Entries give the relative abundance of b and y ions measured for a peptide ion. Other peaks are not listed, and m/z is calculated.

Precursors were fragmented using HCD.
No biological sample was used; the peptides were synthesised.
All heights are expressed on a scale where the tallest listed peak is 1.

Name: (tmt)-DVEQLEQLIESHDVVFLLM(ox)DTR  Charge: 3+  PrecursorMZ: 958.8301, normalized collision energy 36
175.119 : 0.05 y1
276.167 : 1.00 y2
345.197 : 0.15 b1
391.194 : 0.05 y3
444.266 : 0.16 b2
573.308 : 0.39 b3
651.313 : 0.05 y5
681.348 : 0.11 y11++
701.367 : 0.94 b4
764.397 : 0.13 y6
814.451 : 0.69 b5
883.444 : 0.94 b13++
911.466 : 0.30 y7
932.978 : 0.35 b14++
943.493 : 0.70 b6
982.512 : 0.31 b15++
1010.534 : 0.21 y8
1056.047 : 0.16 b16++
1071.552 : 0.87 b7
1109.602 : 0.17 y9
1184.636 : 0.51 b8
1224.629 : 0.23 y10
1297.720 : 0.43 b9
1361.688 : 0.05 y11
1426.763 : 0.19 b10
1448.720 : 0.05 y12
1513.795 : 0.26 b11
1577.763 : 0.04 y13

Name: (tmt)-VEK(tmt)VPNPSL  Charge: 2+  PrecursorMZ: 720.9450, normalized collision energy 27
219.134 : 0.01 y2
316.187 : 0.32 y3
329.239 : 0.11 b1
430.230 : 0.01 y4
457.807 : 0.31 b4++
506.334 : 0.05 b5++
527.282 : 0.25 y5
563.355 : 1.00 b6++
611.882 : 0.13 b7++
626.351 : 0.04 y6
655.398 : 0.49 b8++
815.539 : 0.06 b3
914.608 : 0.22 b4
983.609 : 0.04 y7
1112.651 : 0.05 y8
1125.703 : 0.09 b6

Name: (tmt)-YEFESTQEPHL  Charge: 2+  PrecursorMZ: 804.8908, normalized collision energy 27
269.161 : 0.17 y2
366.214 : 1.00 y3
393.234 : 0.05 b1
495.256 : 0.04 y4
522.276 : 0.05 b2
669.345 : 0.04 b3
724.362 : 0.03 y6
739.344 : 0.52 b10++
798.387 : 0.14 b4
811.394 : 0.06 y7
885.419 : 0.06 b5
986.467 : 0.06 b6
1114.525 : 0.13 b7
1243.568 : 0.76 b8

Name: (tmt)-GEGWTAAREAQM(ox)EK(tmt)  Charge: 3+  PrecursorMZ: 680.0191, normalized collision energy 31
287.192 : 0.25 b1
326.681 : 0.12 y3++
376.276 : 1.00 y1
390.710 : 0.19 y4++
416.234 : 0.75 b2
426.228 : 0.12 y5++
473.256 : 0.19 b3
505.318 : 0.62 y2
529.783 : 0.69 b8++
594.304 : 0.50 b9++
604.319 : 0.12 y8++
629.823 : 0.25 b10++
639.837 : 0.19 y9++
652.354 : 0.50 y3
690.361 : 0.19 y10++
693.852 : 0.38 b11++
760.383 : 0.50 b5
767.370 : 0.12 b12++
780.412 : 0.88 y4
783.401 : 0.12 y11++
811.912 : 0.75 y12++
831.420 : 0.69 b6
831.891 : 0.44 b13++
851.449 : 0.38 y5
876.433 : 0.19 y13++
902.457 : 0.56 b7
980.492 : 0.31 y6

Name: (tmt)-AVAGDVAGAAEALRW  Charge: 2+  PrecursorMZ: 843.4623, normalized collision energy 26
205.097 : 0.03 y1
301.207 : 0.46 b1
361.198 : 0.08 y2
400.276 : 0.52 b2
474.282 : 0.04 y3
545.319 : 0.39 y4
643.361 : 0.83 b5
674.362 : 0.04 y5
741.417 : 1.00 b14++
742.430 : 0.21 b6
745.399 : 0.05 y6
813.467 : 0.17 b7
870.488 : 0.05 b8
873.458 : 0.12 y8
941.525 : 0.08 b9
944.495 : 0.12 y9
1012.562 : 0.04 b10
1043.563 : 0.39 y10
1141.605 : 0.11 b11
1212.642 : 0.03 b12
1215.612 : 0.10 y12
1286.649 : 0.14 y13
1325.726 : 0.02 b13
1385.717 : 0.08 y14

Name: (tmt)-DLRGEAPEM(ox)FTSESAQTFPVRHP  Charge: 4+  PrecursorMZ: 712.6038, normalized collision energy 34
116.071 : 0.25 y1
253.130 : 0.05 y2
254.653 : 0.03 y4++
303.180 : 0.21 y5++
336.206 : 0.03 b4++
345.197 : 0.22 b1
376.714 : 0.06 y6++
400.727 : 0.04 b5++
409.231 : 0.07 y3
427.238 : 0.02 y7++
436.245 : 0.14 b6++
458.281 : 0.03 b2
484.772 : 0.02 b7++
491.267 : 0.05 y8++
508.299 : 0.22 y4
526.785 : 0.02 y9++
549.293 : 0.31 b8++
605.352 : 1.00 y5
614.382 : 0.02 b3
622.811 : 0.50 b9++
678.339 : 0.02 y12++
696.345 : 0.28 b10++
746.869 : 0.30 b11++
752.420 : 0.31 y6
790.385 : 0.17 b12++
800.446 : 0.05 b5
853.468 : 0.39 y7
854.906 : 0.29 b13++
865.762 : 0.05 b21+++
871.484 : 0.04 b6
898.422 : 0.23 b14++
911.448 : 0.05 b22+++
933.941 : 0.14 b15++
981.526 : 0.12 y8
997.970 : 0.06 b16++
1048.494 : 0.04 b17++
1052.564 : 0.04 y9
1097.579 : 0.02 b8
1139.596 : 0.04 y10
1355.670 : 0.02 y12

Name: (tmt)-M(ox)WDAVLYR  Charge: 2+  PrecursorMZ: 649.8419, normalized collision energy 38
175.119 : 0.93 y1
338.182 : 0.09 y2
377.206 : 0.06 b1
451.266 : 0.07 y3
621.372 : 1.00 y5
678.312 : 0.10 b3
736.399 : 0.10 y6
749.349 : 0.16 b4
848.417 : 0.12 b5
922.478 : 0.20 y7
961.501 : 0.07 b6